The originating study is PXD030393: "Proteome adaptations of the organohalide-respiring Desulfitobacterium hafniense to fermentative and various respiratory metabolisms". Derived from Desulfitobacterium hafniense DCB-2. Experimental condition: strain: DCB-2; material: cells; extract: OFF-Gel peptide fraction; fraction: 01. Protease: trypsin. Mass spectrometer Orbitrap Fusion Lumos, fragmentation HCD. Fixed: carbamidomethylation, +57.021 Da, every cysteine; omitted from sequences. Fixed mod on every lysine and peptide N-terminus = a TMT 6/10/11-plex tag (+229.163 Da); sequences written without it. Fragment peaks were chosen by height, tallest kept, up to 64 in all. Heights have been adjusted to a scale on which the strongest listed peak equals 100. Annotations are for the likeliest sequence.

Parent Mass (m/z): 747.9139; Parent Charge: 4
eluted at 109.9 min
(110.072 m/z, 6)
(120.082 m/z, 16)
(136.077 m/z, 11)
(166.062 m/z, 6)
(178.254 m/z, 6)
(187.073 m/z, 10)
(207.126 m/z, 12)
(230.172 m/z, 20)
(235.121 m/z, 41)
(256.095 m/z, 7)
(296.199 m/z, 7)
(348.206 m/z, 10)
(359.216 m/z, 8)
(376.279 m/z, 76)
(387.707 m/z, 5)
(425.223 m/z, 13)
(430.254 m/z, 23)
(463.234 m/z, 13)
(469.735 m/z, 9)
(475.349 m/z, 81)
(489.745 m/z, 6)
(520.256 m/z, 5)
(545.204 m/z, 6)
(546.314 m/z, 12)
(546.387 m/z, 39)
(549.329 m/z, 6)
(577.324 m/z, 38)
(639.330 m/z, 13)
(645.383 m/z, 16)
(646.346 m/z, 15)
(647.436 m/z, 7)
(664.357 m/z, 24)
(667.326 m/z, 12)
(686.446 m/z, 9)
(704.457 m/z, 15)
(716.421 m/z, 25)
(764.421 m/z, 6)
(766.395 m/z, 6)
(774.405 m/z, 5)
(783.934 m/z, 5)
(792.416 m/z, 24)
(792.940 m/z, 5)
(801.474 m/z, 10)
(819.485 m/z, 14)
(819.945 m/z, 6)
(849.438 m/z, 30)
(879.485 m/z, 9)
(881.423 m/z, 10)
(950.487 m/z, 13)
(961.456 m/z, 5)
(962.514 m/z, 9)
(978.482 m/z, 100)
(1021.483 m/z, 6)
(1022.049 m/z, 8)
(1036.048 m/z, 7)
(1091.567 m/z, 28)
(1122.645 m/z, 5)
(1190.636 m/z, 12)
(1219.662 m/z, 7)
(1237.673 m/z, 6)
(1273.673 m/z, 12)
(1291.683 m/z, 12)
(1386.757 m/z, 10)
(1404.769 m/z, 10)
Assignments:
376.28 → y_1 +K
475.35 → y_2 +V
546.39 → y_3 +A
647.44 → y_4 +T
704.46 → y_5 +G
819.49 → y_6 +D
1122.65 → y_9 +GFV
1237.67 → y_10 +D
792.94 → y_13^2 +PHI
359.22 → b_1 +E
430.25 → b_2 +A
577.32 → b_3 +F
664.36 → b_4 +S
792.42 → b_5 +Q
849.44 → b_6 +G
978.48 → b_7 +E
1091.57 → b_8 +I
1190.64 → b_9 +V
1291.68 → b_10 +T
1404.77 → b_11 +L
819.95 → b_13^2 +PH
962.51 → b_16^2 +IDG
1036.05 → b_17^2 +F
686.45 → y_5-H2O
801.47 → y_6-H2O
1219.66 → y_10-H2O
783.93 → y_13-H2O^2
646.35 → b_4-H2O
774.41 → b_5-H2O
961.46 → b_7-NH3
1273.67 → b_10-H2O
1386.76 → b_11-H2O
549.33 → a_3
764.42 → a_5
950.49 → a_7
187.07 → internal GE
207.13 → internal PH-CO
235.12 → internal PH
348.21 → internal LPH
463.23 → internal PHID
520.26 → internal PHIDG
667.33 → internal PHIDGF
110.07 → H immonium
120.08 → F immonium
230.17 → intact tag
Putative IDs:
#1 EAFSQGEIVTLPHIDGFVDGTAVK [99%]
Calculated mass: 2987.6010 Da | Mass error: +8.5 ppm | Share of listed intensity explained: 82% | Cleavages seen: 22 of 23 | Neutral mass: 2987.626 Da | Order not fixed by the main ion series: P12-H13